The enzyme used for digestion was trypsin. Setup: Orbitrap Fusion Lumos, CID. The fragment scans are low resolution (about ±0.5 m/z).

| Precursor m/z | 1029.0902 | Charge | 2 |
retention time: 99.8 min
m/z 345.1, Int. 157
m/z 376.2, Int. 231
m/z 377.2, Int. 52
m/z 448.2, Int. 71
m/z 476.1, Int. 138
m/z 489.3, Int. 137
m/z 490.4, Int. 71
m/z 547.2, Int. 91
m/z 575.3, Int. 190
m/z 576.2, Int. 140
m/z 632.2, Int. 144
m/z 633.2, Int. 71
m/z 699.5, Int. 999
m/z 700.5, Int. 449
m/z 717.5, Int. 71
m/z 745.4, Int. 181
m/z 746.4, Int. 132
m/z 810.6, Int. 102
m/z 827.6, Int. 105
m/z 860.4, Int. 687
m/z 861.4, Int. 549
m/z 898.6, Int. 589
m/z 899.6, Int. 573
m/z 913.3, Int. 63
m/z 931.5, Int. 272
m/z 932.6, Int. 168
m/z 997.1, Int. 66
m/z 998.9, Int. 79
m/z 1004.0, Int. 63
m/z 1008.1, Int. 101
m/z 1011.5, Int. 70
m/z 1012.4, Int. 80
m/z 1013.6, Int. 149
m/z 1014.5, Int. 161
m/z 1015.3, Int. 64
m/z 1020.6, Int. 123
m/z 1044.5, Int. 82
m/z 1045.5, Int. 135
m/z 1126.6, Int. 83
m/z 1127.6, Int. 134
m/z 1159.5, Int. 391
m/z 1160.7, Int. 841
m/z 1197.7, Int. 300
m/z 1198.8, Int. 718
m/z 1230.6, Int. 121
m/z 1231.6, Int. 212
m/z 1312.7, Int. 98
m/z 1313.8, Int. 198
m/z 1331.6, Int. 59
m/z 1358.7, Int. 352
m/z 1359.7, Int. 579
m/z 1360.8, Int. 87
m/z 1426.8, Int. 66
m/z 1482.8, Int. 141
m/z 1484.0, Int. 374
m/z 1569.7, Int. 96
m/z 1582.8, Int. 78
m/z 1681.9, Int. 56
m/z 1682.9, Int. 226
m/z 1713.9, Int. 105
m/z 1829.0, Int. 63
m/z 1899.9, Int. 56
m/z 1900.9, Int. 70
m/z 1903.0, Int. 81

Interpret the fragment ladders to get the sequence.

The precursor at m/z 1029.0902, charge 2+, has a neutral mass of 2056.166 Da.

Series: y; read from: C-terminus; start: water plus a proton (19.018):
y1 376.2: +357.2 = K(+229.16)
y2 489.3: +113.1 = L/I
y4 699.5: +210.2 = maybe L/I + P; order not shown
y5 827.6: +128.1 = Q
y6 898.6: +71.0 = A
y7 1013.6: +115.0 = D
y8 1126.6: +113.0 = L/I
y9 1197.7: +71.1 = A
y10 1312.7: +115.0 = D
y12 1482.8: +170.1 = maybe A + V, or G + L/I; order not shown
From the final y ion to the whole peptide (MH+): 574.4 = a stretch that the mass alone does not identify

b ions read from the N-terminal end; the starting point is a proton (1.007):
b1 345.1: +344.1 = D with the terminal +229.16
b2 476.1: +131.0 = M
b3 575.3: +99.2 = V
b4 632.2: +56.9 = G
b5 745.4: +113.2 = L/I
b6 860.4: +115.0 = D
b7 931.5: +71.1 = A
b8 1044.5: +113.0 = L/I
b9 1159.5: +115.0 = D
b10 1230.6: +71.1 = A
b11 1358.7: +128.1 = Q
b ion 1681.9: +323.2 = maybe C(+57.02) + Y, or H + W; order not shown
The whole peptide (MH+ - H2O) lies 357.3 above the last b ion, matching K(+229.16)

So far the sequence reads (tmt)-DMVGLDALDAQ[210.2]LK(tmt), with masses in place of the unread parts. Leu and Ile weigh the same, so both are written L.

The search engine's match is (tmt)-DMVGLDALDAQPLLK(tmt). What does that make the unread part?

PL weighs 210.137, for the gap of 210.2.
Total: 2056.164 Da calculated, 2056.166 Da from the precursor.

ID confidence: 99%
Assignments: 376.2: y1 +K(tmt), 489.3: y2 +L, 699.5: y4 +PL, 827.6: y5 +Q, 898.6: y6 +A, 1013.6: y7 +D, 1126.6: y8 +L, 1197.7: y9 +A, 1312.7: y10 +D, 1482.8: y12 +GL, 345.1: b1 +(tmt)-D, 476.1: b2 +M, 575.3: b3 +V, 632.2: b4 +G, 745.4: b5 +L, 860.4: b6 +D, 931.5: b7 +A, 1044.5: b8 +L, 1159.5: b9 +D, 1230.6: b10 +A, 1358.7: b11 +Q, 1681.9: b14 +PLL, 810.6: y5-NH3, 913.3: b7-H2O, 448.2: a2, 547.2: a3, 717.5: a5, 377.2: y1 M+1, 633.2: b4 M+1, 700.5: y4 M+1, 932.6: b7 M+1